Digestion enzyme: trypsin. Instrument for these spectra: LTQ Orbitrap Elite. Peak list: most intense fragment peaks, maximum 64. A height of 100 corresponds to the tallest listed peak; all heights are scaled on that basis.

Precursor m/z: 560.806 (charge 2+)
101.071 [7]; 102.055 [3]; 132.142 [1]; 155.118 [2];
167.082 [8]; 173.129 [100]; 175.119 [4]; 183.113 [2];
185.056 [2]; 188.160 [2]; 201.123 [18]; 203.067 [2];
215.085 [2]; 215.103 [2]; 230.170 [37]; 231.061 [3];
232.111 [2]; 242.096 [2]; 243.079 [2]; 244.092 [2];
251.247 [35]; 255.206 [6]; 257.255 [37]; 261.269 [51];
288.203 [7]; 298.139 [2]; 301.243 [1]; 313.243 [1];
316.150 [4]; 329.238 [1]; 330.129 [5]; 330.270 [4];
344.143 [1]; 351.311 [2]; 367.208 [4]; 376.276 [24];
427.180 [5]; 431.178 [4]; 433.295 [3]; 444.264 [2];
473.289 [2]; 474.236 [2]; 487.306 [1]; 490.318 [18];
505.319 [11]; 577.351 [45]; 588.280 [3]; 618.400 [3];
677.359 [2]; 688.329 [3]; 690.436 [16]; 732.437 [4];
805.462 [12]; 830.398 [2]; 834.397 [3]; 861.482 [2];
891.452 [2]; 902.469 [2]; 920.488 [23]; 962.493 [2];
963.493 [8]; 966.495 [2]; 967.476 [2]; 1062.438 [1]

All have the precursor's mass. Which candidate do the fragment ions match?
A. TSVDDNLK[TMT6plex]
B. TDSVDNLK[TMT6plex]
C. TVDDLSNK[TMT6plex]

C, TVDDLSNK[TMT6plex].

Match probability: 99%
Peaks accounted for: 376.276 -> y1, 490.318 -> y2, 577.351 -> y3, 690.436 -> y4, 805.462 -> y5, 920.488 -> y6, 201.123 -> b2, 316.150 -> b3, 431.178 -> b4, 473.289 -> y2-NH3, 183.113 -> b2-H2O, 298.139 -> b3-H2O, 173.129 -> a2, 203.067 -> int. DD-CO, 215.103 -> int. VD, 231.061 -> int. DD, 330.129 -> int. VDD, 344.143 -> int. DDL, 230.170 -> cleaved tag